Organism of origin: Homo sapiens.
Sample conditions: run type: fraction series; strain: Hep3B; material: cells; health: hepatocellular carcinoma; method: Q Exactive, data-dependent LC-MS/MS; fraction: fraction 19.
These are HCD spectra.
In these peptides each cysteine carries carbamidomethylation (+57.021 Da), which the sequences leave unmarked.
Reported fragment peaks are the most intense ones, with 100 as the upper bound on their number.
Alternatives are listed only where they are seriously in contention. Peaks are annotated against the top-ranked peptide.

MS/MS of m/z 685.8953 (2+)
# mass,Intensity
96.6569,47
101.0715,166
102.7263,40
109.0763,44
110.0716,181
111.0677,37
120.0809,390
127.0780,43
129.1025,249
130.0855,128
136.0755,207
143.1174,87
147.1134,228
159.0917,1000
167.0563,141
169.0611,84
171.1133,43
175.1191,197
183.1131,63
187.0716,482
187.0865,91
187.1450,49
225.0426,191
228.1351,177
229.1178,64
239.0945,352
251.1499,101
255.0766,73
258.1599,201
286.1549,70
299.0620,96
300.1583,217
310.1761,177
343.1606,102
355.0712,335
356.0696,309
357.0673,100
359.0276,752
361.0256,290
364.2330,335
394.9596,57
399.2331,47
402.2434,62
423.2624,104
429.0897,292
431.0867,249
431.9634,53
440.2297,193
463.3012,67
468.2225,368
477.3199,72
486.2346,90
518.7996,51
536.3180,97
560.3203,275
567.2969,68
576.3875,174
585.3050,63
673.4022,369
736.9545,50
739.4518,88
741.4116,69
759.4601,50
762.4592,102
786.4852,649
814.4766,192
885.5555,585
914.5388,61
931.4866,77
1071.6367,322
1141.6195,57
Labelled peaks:
immonium H	110.0716
y1-H2O	129.1025
y1-NH3	130.0855
immonium Y	136.0755
internal-GL-CO	143.1174
y1	147.1134
immonium W	159.0917
b2-H2O	169.0611
internal-GL	171.1133
b2	187.0716
internal-LH	251.1499
internal-WV-CO	258.1599
internal-WV	286.1549
b3	300.1583
y2	310.1761
internal-ILH	364.2330
y3	423.2624
internal-VILH	463.3012
b4-H2O	468.2225
internal-ILHL	477.3199
b4	486.2346
y8^2	536.3180
y4	560.3203
b5-H2O	567.2969
b5	585.3050
y5	673.4022
y6	786.4852
y7	885.5555
y8	1071.6367
Possible sequences:
  EGLWVILHLYK - 99%
Elemental formula: C68H103N15O15
Error: +0.2 ppm
Source protein: Phosducin-like protein 3 (PDCL3, Q9H2J4)
Order taken from the database: E1-G2